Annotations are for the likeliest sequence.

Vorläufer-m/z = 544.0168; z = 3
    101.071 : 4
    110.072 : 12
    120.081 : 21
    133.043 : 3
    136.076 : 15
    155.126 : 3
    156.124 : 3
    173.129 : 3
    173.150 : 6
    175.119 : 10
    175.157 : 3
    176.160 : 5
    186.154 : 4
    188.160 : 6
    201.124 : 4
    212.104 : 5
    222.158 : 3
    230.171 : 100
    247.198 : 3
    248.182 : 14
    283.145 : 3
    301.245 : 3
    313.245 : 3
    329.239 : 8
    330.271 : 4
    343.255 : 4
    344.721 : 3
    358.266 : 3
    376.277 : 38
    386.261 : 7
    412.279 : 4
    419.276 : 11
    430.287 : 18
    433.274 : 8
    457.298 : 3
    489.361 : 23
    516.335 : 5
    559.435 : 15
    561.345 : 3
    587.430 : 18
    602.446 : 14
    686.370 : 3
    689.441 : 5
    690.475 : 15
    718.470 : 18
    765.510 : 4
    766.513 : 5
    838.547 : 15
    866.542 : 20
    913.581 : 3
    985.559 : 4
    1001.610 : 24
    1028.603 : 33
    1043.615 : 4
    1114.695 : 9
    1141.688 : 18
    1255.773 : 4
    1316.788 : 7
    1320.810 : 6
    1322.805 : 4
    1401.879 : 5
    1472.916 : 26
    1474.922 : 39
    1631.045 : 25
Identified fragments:
y1: 376.277
y2: 489.361
y3: 602.446
y4: 765.510
y6: 1043.615
b1: 587.430
b2: 718.470
b3^2: 433.274
b4: 1028.603
b5: 1141.688
y1-H2O: 358.266
a1: 559.435
a2: 690.475
imm(F): 120.081
imm(Y): 136.076
whole tag: 230.171
Proposed peptides: {"[TMT6plex]-K[TMT6plex]MFYLLK[TMT6plex]": 0.99}
Theoretical neutral mass: 1629.0296 Da; Explained intensity: 48%; Backbone bonds with an ion: 6 of 6; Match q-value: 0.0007; Protein's organism: Homo sapiens

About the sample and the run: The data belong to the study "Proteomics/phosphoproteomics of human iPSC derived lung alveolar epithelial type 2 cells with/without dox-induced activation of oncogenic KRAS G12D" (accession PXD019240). The sample is from Homo sapiens. Digestion: trypsin. Analysis was carried out on Q Exactive HF-X. These are deconvoluted peaks, so an ion of higher charge, the precursor included, can appear at its 1+ m/z.